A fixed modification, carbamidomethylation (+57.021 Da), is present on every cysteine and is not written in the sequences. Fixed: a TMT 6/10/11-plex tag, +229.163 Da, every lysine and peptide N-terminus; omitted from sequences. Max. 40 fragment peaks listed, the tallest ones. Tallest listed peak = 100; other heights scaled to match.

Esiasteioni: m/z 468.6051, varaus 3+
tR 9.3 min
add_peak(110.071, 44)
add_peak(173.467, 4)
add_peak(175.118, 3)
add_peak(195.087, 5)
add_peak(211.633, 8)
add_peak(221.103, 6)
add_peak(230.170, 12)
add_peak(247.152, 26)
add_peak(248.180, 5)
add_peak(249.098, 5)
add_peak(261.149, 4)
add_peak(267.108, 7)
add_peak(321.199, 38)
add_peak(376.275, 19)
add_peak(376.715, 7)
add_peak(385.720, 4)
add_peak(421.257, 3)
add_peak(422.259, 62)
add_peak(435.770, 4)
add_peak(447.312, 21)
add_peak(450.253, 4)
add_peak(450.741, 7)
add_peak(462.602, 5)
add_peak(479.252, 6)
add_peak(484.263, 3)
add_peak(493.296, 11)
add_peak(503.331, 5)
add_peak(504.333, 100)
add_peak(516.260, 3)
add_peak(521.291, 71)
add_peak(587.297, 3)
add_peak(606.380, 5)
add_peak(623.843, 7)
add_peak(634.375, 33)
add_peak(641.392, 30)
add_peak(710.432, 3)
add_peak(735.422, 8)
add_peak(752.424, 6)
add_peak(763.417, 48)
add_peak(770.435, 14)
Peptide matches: unidentified
Measured neutral mass: 1402.793 Da

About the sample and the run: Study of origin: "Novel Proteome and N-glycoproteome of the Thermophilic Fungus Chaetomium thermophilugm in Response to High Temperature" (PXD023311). The biological material was derived from Thermochaetoides thermophila. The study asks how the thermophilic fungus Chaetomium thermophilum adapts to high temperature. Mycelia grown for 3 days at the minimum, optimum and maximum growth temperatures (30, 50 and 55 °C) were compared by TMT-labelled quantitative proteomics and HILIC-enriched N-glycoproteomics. Conditions of this sample: strain: CGMCC 3.17990; material: mycelium; medium: CCM medium; time: 3 days growth; temperature: 30, 50 and 55 °C mixed in one TMT set; fraction: 6. Peptides were generated by digestion with trypsin. The measurements used Q Exactive Plus as the mass spectrometer and HCD for fragmentation.